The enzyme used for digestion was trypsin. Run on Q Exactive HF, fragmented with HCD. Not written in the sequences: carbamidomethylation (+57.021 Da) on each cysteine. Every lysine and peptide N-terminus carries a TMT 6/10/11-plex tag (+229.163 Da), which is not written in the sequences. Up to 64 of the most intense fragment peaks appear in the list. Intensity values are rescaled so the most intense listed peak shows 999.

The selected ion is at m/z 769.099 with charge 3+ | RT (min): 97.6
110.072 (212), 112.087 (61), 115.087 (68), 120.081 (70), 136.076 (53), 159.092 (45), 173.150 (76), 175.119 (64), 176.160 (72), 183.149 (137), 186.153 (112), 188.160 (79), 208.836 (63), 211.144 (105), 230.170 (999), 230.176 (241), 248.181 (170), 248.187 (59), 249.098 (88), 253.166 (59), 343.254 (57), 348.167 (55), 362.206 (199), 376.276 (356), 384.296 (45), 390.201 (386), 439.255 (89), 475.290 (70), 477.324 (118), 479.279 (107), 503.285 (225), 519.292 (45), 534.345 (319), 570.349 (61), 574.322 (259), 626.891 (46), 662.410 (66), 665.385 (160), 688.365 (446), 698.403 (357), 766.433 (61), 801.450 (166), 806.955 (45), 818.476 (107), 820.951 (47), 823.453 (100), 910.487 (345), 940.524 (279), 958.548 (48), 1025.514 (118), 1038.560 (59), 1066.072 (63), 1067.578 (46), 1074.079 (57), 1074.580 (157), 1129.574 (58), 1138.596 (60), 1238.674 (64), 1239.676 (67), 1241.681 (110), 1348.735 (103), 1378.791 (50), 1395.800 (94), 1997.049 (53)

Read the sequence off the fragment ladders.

Since the precursor at m/z 769.099 has charge 3+, its neutral mass is 2304.275 Da.

Reading the y ions from the C-terminus, with water plus a proton (19.018) as the start:
y1 376.276: +357.258 = K(+229.16)
y2 477.324: +101.048 = T
y3 534.345: +57.021 = G
y4 665.385: +131.040 = M
y5 766.433: +101.048 = T
y6 823.453: +57.020 = G
y7 910.487: +87.034 = S
y8 1025.514: +115.027 = D
y9 1138.596: +113.082 = L/I
y11 1348.735: +210.139 = possibly L/I + P
From the last y ion to the whole peptide (MH+): 956.55 = a gap, left open

Start at 1.007 (a proton) and follow the b series from the N-terminus:
b1 390.201: +389.194 = C(+57.02) with the terminal +229.16
b2 503.285: +113.084 = L/I
b3 574.322: +71.037 = A
b4 688.365: +114.043 = N
b5 801.450: +113.085 = L/I
b? 1395.800: +594.350 = a gap, left open

Between the cleavages of b 801.450 and y 1348.735, by the precursor mass: 156.10 = R

So far the sequence reads CLANLR[210.139 Da]LDSGTMGTK, with masses in place of the unread parts. Any L could be I.

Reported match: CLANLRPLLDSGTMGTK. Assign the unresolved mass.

210.139: PL, 210.137 by calculation
Whole peptide: calculated 2304.270 Da, measured 2304.275.

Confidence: 99%
Fragment matches: 230.170 (whole tag) | 688.365 (b4) | 390.201 (b1) | 698.403 (b10++) | 376.276 (y1) | 910.487 (y7) | 534.345 (y3) | 940.524 (b6-NH3) | 574.322 (b3) | 503.285 (b2) | 362.206 (a1) | 801.450 (b5) | 665.385 (y4) | 183.149 (int. PL-CO) | 477.324 (y2) | 1025.514 (y8) | 479.279 (b6++) | 211.144 (int. PL) | 1348.735 (y11) | 823.453 (y6) | 1395.800 (b10) | 439.255 (int. PLLD) | 475.290 (a2) | 766.433 (y5) | 112.087 (imm R-NH3) | 1138.596 (y9) | 958.548 (y16++) | 820.951 (b13++) | 519.292 (b7-NH3++)